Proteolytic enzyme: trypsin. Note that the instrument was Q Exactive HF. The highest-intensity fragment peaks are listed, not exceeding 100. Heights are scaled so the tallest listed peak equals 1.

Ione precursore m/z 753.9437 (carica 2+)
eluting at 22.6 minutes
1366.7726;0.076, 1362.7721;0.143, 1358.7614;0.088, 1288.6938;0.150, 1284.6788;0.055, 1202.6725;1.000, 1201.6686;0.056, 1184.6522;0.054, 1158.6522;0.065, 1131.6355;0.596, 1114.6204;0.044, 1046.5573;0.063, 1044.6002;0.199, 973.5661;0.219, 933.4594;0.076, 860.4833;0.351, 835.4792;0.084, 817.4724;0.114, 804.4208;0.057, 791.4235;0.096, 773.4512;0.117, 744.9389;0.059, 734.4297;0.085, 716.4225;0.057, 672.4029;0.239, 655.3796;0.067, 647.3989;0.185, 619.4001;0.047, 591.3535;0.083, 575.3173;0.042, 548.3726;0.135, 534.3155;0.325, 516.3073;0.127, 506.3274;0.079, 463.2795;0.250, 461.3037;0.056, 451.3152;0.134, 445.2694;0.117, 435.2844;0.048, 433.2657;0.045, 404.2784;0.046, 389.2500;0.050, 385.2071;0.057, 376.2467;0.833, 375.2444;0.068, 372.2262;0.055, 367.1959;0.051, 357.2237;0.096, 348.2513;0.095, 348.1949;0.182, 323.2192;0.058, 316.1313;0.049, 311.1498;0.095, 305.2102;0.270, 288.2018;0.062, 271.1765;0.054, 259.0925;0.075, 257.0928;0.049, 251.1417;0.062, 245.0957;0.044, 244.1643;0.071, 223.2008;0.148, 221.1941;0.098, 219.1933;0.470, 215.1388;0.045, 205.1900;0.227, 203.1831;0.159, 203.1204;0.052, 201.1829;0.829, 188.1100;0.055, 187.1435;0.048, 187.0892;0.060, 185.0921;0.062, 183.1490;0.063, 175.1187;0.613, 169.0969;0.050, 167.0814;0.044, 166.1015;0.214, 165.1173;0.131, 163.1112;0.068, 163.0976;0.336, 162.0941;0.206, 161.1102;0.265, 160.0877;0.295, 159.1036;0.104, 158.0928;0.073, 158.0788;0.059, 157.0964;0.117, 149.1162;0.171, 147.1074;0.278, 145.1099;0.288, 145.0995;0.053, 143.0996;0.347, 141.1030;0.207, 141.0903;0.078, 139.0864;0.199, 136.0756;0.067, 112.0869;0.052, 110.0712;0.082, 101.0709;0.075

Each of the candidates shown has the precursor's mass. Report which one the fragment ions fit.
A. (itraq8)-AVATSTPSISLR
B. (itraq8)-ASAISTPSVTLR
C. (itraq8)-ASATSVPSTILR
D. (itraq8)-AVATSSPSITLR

B fits best.

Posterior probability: 0.99
Fragment matches: 175.1187 y1 +R; 288.2018 y2 +L; 389.2500 y3 +T; 672.4029 y6 +PSV; 773.4512 y7 +T; 860.4833 y8 +S; 973.5661 y9 +I; 1044.6002 y10 +A; 1131.6355 y11 +S; 376.2467 b1 +(itraq8)-A; 463.2795 b2 +S; 534.3155 b3 +A; 647.3989 b4 +I; 734.4297 b5 +S; 835.4792 b6 +T; 158.0928 y1-NH3; 271.1765 y2-NH3; 372.2262 y3-NH3; 655.3796 y6-NH3; 1114.6204 y11-NH3; 445.2694 b2-H2O; 516.3073 b3-H2O; 716.4225 b5-H2O; 817.4724 b6-H2O; 1201.6686 b10-H2O; 348.2513 a1; 435.2844 a2; 506.3274 a3; 744.9389 prec-H2O 2+; 385.2071 int TPSV; 112.0869 immonium R-NH3; 305.2102 whole tag